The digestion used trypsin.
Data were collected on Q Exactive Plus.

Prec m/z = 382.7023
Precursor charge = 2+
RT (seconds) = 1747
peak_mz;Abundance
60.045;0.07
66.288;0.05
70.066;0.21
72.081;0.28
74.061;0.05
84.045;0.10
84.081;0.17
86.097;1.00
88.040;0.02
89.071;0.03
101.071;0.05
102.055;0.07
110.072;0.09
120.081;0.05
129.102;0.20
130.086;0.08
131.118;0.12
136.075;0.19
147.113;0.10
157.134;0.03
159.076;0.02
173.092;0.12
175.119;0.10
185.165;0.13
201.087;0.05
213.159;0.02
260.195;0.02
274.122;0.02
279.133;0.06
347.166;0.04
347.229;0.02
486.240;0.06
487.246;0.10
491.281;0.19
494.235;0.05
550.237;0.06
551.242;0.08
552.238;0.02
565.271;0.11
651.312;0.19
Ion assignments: Imm-S (60.045), Imm-K-NH3 (84.081), Imm-L/I (86.097), y1-H2O (129.102), y1-NH3 (130.086), y1 (147.113), y2 (260.195), b2 (274.122), y3 (347.229), y5 (491.281), y6 (651.312)
Candidate sequences:
#1 LC[Carbamidomethyl]GSSLK	0.98
Modified residues: carbamidomethylation on C2; Chemical formula: C31H57N9O11S; Precursor error: +0.3 ppm; Explained intensity: 47%; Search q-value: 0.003; Measured neutral mass: 763.390 Da; Termini: one end was not made by the enzyme; Stretches of unproven order: G3-S4